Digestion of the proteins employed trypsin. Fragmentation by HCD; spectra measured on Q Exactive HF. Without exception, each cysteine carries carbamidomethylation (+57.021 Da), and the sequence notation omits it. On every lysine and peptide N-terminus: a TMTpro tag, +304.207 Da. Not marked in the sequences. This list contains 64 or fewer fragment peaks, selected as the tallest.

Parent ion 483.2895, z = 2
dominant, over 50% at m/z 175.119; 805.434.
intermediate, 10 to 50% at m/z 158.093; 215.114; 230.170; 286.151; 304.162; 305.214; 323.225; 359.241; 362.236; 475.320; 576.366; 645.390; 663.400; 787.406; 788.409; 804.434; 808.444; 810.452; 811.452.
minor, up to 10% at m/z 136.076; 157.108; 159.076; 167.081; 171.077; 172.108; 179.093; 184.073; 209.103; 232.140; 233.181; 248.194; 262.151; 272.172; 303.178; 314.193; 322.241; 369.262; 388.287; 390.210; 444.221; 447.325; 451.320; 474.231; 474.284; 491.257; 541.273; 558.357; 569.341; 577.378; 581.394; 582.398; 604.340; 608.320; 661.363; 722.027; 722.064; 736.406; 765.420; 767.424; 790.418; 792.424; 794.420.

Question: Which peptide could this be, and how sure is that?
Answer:
#1 GLTSAGR (prob. 99%)

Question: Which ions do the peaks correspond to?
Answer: 175.119 = y1; 158.093 = y1-NH3; 475.320 = b2; 362.236 = b1; 305.214 = intact tag; 663.400 = b4; 215.114 = y2-NH3; 645.390 = b4-H2O; 286.151 = y3-NH3; 576.366 = b3; 157.108 = y1-H2O; 390.210 = y4; 558.357 = b3-H2O; 491.257 = y5; 303.178 = y3; 447.325 = a2; 474.284 = precursor-H2O²⁺; 232.140 = y2; 604.340 = y6; 474.231 = y5-NH3

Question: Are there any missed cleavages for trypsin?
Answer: It has none.

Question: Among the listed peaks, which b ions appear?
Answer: b1, b2, b3 and b4.

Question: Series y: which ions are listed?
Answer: y1, y2, y3, y4, y5 and y6.